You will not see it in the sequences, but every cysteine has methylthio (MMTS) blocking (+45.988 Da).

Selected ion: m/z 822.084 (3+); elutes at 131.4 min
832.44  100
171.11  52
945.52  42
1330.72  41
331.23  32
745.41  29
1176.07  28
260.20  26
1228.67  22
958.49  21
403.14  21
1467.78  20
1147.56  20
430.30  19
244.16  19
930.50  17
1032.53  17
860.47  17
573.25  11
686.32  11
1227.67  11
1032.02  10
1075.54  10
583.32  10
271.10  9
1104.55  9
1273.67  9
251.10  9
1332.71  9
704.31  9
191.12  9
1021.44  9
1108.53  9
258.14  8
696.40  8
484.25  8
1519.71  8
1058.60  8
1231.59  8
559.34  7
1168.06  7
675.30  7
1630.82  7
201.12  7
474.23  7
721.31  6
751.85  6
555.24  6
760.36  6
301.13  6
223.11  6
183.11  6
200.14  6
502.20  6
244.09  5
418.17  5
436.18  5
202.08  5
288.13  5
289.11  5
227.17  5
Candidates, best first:
* IGSGSFGDIYHGTNLISGEEVAIK (confidence 0.99)
Modified residues: none; Chemical formula: C109H170N28O37; Calculated monoisotopic mass: 2463.2282 Da; Explained intensity: 65%; Cleavages seen: 17 of 23; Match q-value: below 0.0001; Source protein: Casein kinase I homolog HRR25 (HRR25, P29295)
Assignments: 171.11 = b2, 183.11 = int IS-H2O, 201.12 = int IS, 202.08 = int GSG, 227.17 = int LI, 258.14 = b3, 260.20 = y2, 301.13 = int YH, 331.23 = y3, 403.14 = int SGEE, 430.30 = y4, 559.34 = y5, 721.31 = b8, 745.41 = y7, 751.85 = b15-NH3²⁺, 760.36 = b15²⁺, 832.44 = y8, 945.52 = y9, 958.49 = y18²⁺, 1032.02 = y19²⁺, 1032.53 = y19²⁺ M+1, 1058.60 = y10, 1075.54 = y20²⁺, 1147.56 = y22²⁺, 1176.07 = y23²⁺, 1330.72 = y13, 1467.78 = y14, 1519.71 = b15

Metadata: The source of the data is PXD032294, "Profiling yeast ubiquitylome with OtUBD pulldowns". Organism of origin: Saccharomyces cerevisiae. Experimental condition: material: whole cell lysate, affinity pulldown eluate; medium: YPD; time: mid-exponential phase. Proteins were digested with trypsin. The experiment used Q Exactive as its mass spectrometer.